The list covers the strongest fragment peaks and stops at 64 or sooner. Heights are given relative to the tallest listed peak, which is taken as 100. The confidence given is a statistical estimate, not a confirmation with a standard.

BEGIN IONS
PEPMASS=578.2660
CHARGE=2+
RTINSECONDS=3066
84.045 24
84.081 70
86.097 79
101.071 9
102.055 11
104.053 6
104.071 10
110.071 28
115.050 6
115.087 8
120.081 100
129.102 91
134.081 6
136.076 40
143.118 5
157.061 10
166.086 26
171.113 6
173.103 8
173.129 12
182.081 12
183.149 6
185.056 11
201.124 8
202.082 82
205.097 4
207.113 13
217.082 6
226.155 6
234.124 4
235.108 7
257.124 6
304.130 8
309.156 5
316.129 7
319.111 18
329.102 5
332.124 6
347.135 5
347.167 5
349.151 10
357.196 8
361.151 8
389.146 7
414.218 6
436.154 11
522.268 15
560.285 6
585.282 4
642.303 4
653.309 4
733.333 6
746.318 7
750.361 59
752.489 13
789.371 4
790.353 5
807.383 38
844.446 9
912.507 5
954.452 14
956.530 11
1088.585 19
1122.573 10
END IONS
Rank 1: SNFGPMKGGNF (99%)
Chemical formula: C51H74N14O15S | Monoisotopic mass: 1154.5179 Da | Explained intensity: 45% | Cleavages seen: 6 of 10 | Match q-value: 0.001 | Residues whose order the peaks leave open: S1-N2, K7-N10
Annotation: 84.081 -> imm. K-NH3 | 104.053 -> imm. M | 120.081 -> imm. F | 166.086 -> y1 | 185.056 -> b2-NH3 | 202.082 -> b2 | 332.124 -> b3-NH3 | 349.151 -> b3 | 357.196 -> int PMK | 389.146 -> b4-NH3 | 414.218 -> int GPMK | 522.268 -> y5 | 585.282 -> int PMKGGN | 653.309 -> y6 | 733.333 -> y7-NH3 | 750.361 -> y7 | 790.353 -> y8-NH3 | 807.383 -> y8 | 954.452 -> y9

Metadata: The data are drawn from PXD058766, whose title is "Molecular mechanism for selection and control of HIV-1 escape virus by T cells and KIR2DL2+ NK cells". Organisms in this study: Homo sapiens and Human immunodeficiency virus 1. Sample conditions: strain: CD4.221-C*12:02; material: B lymphoblastoid cells; treatment: HIV-1 NL4-3 PolV472A infection; genotype: virus Pol V472A mutant; time: 3 days post infection; extract: HLA class I peptides (W6/32 immunoprecipitation); fraction: even fraction pool. The analysis was done without digesting the sample with a protease. Acquisition was done on Q Exactive HF.